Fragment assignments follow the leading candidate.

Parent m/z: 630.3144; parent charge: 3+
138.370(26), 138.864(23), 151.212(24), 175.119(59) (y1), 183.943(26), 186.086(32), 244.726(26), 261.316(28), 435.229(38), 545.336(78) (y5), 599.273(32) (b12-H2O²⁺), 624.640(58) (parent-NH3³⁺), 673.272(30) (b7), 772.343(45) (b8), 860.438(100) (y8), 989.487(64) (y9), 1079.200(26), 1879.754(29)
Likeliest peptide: DGGDKEAVKEGEEASIVR
ID confidence: probable, 90%
Chemical formula: C77H129N23O32; Calculated monoisotopic mass: 1887.9174 Da; Error: +2.1 ppm; Share of listed intensity explained: 63%; Backbone bonds with an ion: 6 of 17; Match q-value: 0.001; Organism: Aspergillus brasiliensis; Precursor neutral mass: 1887.921 Da; Order taken from the database: D1-A7, G11-E13, A14-V17

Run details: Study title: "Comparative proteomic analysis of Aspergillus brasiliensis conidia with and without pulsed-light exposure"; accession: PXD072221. Sample: Aspergillus brasiliensis CBS 101740. Digestion protease: trypsin. Instrument = Q Exactive HF.